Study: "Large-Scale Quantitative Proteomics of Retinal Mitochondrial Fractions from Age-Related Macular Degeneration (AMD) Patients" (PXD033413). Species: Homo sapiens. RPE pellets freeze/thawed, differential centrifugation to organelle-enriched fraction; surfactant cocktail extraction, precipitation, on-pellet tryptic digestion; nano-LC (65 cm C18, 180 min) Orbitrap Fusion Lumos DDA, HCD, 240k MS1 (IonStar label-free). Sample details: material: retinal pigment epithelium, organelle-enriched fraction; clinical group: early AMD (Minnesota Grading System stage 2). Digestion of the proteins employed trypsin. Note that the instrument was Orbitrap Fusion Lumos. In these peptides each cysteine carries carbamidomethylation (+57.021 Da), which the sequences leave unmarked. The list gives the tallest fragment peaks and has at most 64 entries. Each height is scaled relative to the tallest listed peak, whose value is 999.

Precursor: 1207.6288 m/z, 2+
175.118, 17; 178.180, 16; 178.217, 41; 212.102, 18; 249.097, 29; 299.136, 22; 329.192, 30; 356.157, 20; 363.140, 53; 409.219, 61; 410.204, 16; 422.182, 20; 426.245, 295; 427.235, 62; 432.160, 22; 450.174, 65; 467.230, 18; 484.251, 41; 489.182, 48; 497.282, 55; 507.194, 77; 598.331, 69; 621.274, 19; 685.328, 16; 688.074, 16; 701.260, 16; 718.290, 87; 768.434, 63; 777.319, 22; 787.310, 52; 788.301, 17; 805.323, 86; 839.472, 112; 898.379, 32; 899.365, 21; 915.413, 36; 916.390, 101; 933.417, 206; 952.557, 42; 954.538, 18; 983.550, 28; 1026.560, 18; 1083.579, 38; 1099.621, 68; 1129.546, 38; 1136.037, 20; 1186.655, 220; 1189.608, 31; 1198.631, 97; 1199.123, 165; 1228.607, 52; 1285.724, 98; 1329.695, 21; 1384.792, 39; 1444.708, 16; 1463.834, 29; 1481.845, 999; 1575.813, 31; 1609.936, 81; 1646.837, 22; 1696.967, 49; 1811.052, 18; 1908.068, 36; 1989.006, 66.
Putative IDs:
1. (-17.03)-QHNSGPNSKPVVSFIAGLTAPPGR (99%)
PTMs: cyclisation to pyroglutamate on the N-terminus
Formula: C107H168N32O32
Precursor mass error: -3.0 ppm
Matched intensity: 89%
Cleavages seen: 19 of 23
Protein: Succinate--CoA ligase [ADP/GDP-forming] subunit alpha, mitochondrial (SUCLG1, P53597)
Location: 272-295
Organism: Homo sapiens
Stretches of unproven order: Q1-H2, P6-N7, G17-L18, P22-G23
Peak annotations:
* 175.118 = y1
* 329.192 = y3
* 426.245 = y4
* 497.282 = y5
* 598.331 = y6
* 768.434 = y8
* 839.472 = y9
* 952.557 = y10
* 1099.621 = y11
* 1186.655 = y12
* 1285.724 = y13
* 1384.792 = y14
* 1481.845 = y15
* 1609.936 = y16
* 1696.967 = y17
* 1908.068 = y19
* 954.538 = y19^2+
* 1026.560 = y21^2+
* 1083.579 = y22^2+
* 249.097 = b2
* 363.140 = b3
* 450.174 = b4
* 507.194 = b5
* 718.290 = b7
* 805.323 = b8
* 933.417 = b9
* 1129.546 = b11
* 1228.607 = b12
* 1646.837 = b16
* 1989.006 = b20
* 409.219 = y4-NH3
* 1463.834 = y15-H2O
* 432.160 = b4-H2O
* 489.182 = b5-H2O
* 701.260 = b7-NH3
* 787.310 = b8-H2O
* 788.301 = b8-NH3
* 915.413 = b9-H2O
* 916.390 = b9-NH3
* 1444.708 = b14-H2O
* 1198.631 = parent-H2O^2+
* 1199.123 = parent-NH3^2+
* 212.102 = PN internal
* 299.136 = PNS internal
* 356.157 = NSGP internal